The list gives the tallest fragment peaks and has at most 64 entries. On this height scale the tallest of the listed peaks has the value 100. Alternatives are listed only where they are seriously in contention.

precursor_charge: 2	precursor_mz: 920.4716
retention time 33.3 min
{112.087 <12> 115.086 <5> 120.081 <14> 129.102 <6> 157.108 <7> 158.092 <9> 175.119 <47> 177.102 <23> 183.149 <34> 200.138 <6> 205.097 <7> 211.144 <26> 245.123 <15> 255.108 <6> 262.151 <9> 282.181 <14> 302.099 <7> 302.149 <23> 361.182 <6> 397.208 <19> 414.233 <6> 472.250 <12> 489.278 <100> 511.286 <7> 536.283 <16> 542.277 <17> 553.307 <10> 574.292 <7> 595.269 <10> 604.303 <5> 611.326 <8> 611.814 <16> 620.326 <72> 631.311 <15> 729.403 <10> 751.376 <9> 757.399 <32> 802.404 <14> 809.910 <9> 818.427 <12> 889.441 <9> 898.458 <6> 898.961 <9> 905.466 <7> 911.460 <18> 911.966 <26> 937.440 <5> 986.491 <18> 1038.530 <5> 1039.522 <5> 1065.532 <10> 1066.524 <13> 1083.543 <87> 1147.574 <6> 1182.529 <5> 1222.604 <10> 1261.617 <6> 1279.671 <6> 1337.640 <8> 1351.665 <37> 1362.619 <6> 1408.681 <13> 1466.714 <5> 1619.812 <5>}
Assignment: GFPLADRPPSPTDNISR
How sure: very high
Modifications: none | Molecular formula: C80H126N24O26 | Error: +0.6 ppm | Share of listed intensity explained: 82% | Backbone bonds with an ion: 11 of 16 | Observed mass: 1838.929 Da
Fragment annotation:
- 112.09: immonium R-NH3
- 120.08: immonium F
- 157.11: y1-H2O
- 158.09: y1-NH3
- 175.12: y1
- 177.10: a2
- 183.15: internal-PL-CO
- 205.10: b2
- 211.14: internal-PL
- 245.12: y2-NH3
- 262.15: y2
- 282.18: internal-PLA
- 302.15: b3
- 397.21: internal-PLAD
- 472.25: y4-NH3
- 489.28: y4
- 542.28: y10++
- 553.31: internal-PLADR
- 595.27: internal-PPSPTD
- 604.30: y5
- 611.33: y11-H2O++
- 611.81: y11-NH3++
- 620.33: y11++
- 729.40: a7
- 757.40: b7
- 802.40: y7
- 809.91: y15-NH3++
- 818.43: y15++
- 889.44: y8
- 911.46: precursor-H2O++
- 911.97: precursor-NH3++
- 986.49: y9
- 1038.53: b10
- 1065.53: y10-H2O
- 1066.52: y10-NH3
- 1083.54: y10
- 1337.64: y12-NH3
- 1351.67: b13
- 1408.68: y13-NH3

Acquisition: The sample: run type: standard. Fragmentation | HCD. Material: synthetic peptides.